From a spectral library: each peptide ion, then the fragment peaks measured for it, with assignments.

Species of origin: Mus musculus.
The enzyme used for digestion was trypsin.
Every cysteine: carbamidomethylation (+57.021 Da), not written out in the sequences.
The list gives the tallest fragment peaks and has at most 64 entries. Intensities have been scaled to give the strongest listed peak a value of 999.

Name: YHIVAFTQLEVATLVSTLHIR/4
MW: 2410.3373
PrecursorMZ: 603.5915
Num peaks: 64
101.071 82 imm Q
102.055 68 imm E
110.071 65 imm H
120.081 999 imm F
129.066 63
129.102 68
136.076 59 imm Y
143.118 46 internal-VA-CO
147.076 82
171.113 50 internal-VA
175.071 71
175.119 107 y1
185.165 50
187.144 119 internal-TL-CO
199.180 47
201.123 83 internal-EV-CO
207.113 69
215.139 129 internal-TL
229.116 43 internal-EV
230.113 51 internal-TQ
235.107 43
243.134 102 internal-LE
254.149 50 internal-VAT-H2O
268.165 67
272.159 45 internal-VAT
284.160 67
288.203 39 y2
301.129 154 b2
304.129 68
312.179 44
318.181 44 internal-VAF
361.718 192
363.715 38 y6++
393.717 42
407.715 59 b7-H2O++
413.252 43 y7++
414.213 138 b3
416.229 41
425.262 134 y3
435.255 64
513.283 92 b4
520.320 59 y9++
537.295 38 b9++
538.351 89 y4
555.834 79 y10++
556.328 48
584.319 187 b5
625.381 114
639.393 83 y5
722.430 611
726.426 498 y6
731.387 189 b6
814.425 67 b7-H2O
825.494 394 y7
832.435 47 b7
869.498 159
938.577 140 y8
942.477 44 b8-H2O
960.500 90 b8
1016.567 57
1039.624 136 y9
1073.590 282
1110.661 104 y10
1186.667 79
Certainty: confident

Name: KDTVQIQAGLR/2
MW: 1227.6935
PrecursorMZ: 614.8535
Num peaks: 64
101.071 55 imm Q
101.107 83 a1
110.071 50
127.087 58
129.102 841
130.087 107
136.076 89
143.118 65
147.113 196
173.128 69 internal-TV-CO
175.119 297 y1
183.149 77
199.180 66
201.123 144 internal-TV
204.134 83
209.092 99
211.144 74
226.119 214 b2-H2O
227.103 107 b2-NH3
229.118 317
242.150 60 internal-QI
244.129 366 b2
260.197 61
268.130 59
272.171 139
327.168 67 b3-H2O
342.203 117
345.176 122 b3
345.225 102 y3
354.167 51
355.162 71
399.232 54 y4-NH3
401.205 72
416.258 237 y4
444.250 75 b4
467.753 98
468.254 130
474.242 105
527.291 79 y5-NH3
544.320 415 y5
555.279 54 b5-NH3
570.328 58
572.305 55 b5
589.266 98
597.348 76
605.851 225 precursor-H2O++
606.342 259 precursor-NH3++
657.405 546 y6
667.378 155 b6-H2O
704.291 128
724.403 59
768.442 116 y7-NH3
775.331 306
785.463 999 y7
837.446 187
884.530 358 y8
888.417 182
920.510 58
985.578 654 y9
1001.503 100
1082.602 63 y10-H2O
1083.574 59 y10-NH3
1100.605 803 y10
1110.601 57
Certainty: confident

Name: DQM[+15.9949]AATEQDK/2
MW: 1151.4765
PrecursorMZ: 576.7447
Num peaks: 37
129.067 102
129.102 286 y1-H2O
133.061 485
147.113 215 y1
148.618 95
175.367 90
179.188 100
189.114 92
212.507 131
219.081 140 internal-M[+15.9949]A
221.085 128
226.081 112 b2-H2O
227.068 177 b2-NH3
239.094 237
244.093 602 b2
262.140 152 y2
285.009 327
299.063 249
327.128 138 b3-CH4SO
355.069 999
372.185 131 y3-H2O
373.168 108 y3-NH3
390.197 200 y3
391.127 297 b3
415.036 126
418.993 144
491.710 123
519.237 214 y4
527.229 252
620.287 492 y5
691.326 438 y6
748.380 107
762.359 708 y7
772.342 134
845.396 339 y8-CH4SO
907.949 120
909.395 320 y8
Certainty: confident